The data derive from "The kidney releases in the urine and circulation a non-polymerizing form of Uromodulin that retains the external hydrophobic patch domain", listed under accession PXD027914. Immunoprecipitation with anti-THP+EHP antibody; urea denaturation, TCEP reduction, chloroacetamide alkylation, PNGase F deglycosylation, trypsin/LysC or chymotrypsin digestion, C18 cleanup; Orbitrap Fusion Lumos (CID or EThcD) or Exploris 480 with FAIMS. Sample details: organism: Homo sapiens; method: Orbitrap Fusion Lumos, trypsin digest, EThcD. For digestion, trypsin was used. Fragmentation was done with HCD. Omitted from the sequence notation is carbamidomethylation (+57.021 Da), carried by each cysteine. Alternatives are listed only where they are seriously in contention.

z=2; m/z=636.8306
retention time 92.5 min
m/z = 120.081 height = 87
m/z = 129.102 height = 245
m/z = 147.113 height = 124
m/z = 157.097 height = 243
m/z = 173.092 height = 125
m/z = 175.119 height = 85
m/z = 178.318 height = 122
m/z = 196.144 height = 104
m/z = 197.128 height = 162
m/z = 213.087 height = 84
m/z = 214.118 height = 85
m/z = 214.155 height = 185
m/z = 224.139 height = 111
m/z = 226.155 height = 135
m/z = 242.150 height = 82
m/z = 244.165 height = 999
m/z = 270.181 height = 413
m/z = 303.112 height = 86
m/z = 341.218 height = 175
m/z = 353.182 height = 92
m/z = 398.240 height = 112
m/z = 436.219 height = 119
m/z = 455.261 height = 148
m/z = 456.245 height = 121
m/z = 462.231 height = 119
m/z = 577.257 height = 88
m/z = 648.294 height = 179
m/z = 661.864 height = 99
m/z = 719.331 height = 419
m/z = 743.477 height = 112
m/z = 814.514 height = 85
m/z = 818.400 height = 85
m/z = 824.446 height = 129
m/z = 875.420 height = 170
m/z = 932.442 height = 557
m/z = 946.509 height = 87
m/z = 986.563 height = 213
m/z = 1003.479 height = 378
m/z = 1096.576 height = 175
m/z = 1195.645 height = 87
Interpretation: (+43.01)-LLAGGVAADSEAR
Posterior probability: 90%
Calculated mass: 1271.6470 Da | Mass error: -0.3 ppm | Explained intensity: 50% | Backbone bonds with an ion: 10 of 12 | Stretches of unproven order: S10-A12
Matched peaks: 932.442 (y10), 719.331 (y7), 270.181 (b2), 1003.479 (y11), 129.102 (a1), 157.097 (b1), 648.294 (y6), 341.218 (b3), 875.420 (y9), 455.261 (b5), 462.231 (y4), 398.240 (b4), 577.257 (y5), 175.119 (y1), 214.118 (internal-GGV), 818.400 (y8), 242.150 (internal-LAG)